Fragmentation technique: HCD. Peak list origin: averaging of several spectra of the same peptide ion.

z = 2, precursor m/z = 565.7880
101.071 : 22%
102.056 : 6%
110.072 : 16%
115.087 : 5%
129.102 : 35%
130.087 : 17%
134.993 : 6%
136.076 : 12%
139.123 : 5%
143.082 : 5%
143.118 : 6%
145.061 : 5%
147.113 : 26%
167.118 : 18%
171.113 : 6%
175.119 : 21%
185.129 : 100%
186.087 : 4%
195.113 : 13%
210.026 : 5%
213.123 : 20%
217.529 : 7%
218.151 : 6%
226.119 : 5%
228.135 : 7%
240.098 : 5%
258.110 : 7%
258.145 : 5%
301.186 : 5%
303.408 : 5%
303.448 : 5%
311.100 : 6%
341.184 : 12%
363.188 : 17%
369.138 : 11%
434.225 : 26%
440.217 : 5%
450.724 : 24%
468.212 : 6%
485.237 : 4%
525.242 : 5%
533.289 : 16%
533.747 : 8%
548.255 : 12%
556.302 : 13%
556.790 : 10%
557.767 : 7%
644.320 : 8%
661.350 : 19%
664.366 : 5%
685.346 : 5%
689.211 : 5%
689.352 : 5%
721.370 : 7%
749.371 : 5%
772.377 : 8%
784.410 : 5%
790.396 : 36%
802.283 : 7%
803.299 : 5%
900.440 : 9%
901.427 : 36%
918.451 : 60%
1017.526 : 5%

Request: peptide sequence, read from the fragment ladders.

Precursor m/z = 565.7880, charge = 2+, neutral mass = 1129.561 Da.

y ladder, read from the C-terminal end, beginning with water plus a proton (19.018):
y1 147.113: +128.095 = K
y3 363.188: +216.075 = a gap that could be C + L/I, or D + T, or E + S
y4 434.225: +71.037 = A
y5 533.289: +99.064 = V
y6 661.350: +128.061 = Q
y7 790.396: +129.046 = E
y8 918.451: +128.055 = Q
y9 1017.526: +99.075 = V
Going from the last y ion to the whole peptide (MH+): 113.04 = A with the terminal +42.01

b ions read from the N-terminal end; the starting point is a proton (1.007):
b 213.123: +212.116 = unidentified residues
b 341.184: +128.061 = Q

Together the steps give [+42.0106]-AVQEQVA[gap 216.075]K, with each open stretch written as its mass.

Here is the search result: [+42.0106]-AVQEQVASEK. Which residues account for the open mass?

Gap 216.075 -> SE (216.075)
Whole peptide: calculated 1129.562 Da, measured 1129.561.

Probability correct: 0.99
Fragment ions: 147.113 [y1]; 363.188 [y3]; 434.225 [y4]; 533.289 [y5]; 661.350 [y6]; 790.396 [y7]; 918.451 [y8]; 1017.526 [y9]; 213.123 [b2]; 341.184 [b3]; 129.102 [y1-18]; 130.087 [y1-17]; 258.145 [y2-18]; 644.320 [y6-17]; 772.377 [y7-18]; 900.440 [y8-18]; 901.427 [y8-17]; 450.724 [y8-18^2]; 195.113 [b2-18]; 185.129 [a2]; 556.790 [p-18^2]; 143.118 [int VA-28]; 171.113 [int VA]; 228.135 [int VQ]; 240.098 [int QE-18]; 258.110 [int QE]; 485.237 [int VQEQ]; 101.071 [immonium Q]; 102.056 [immonium E]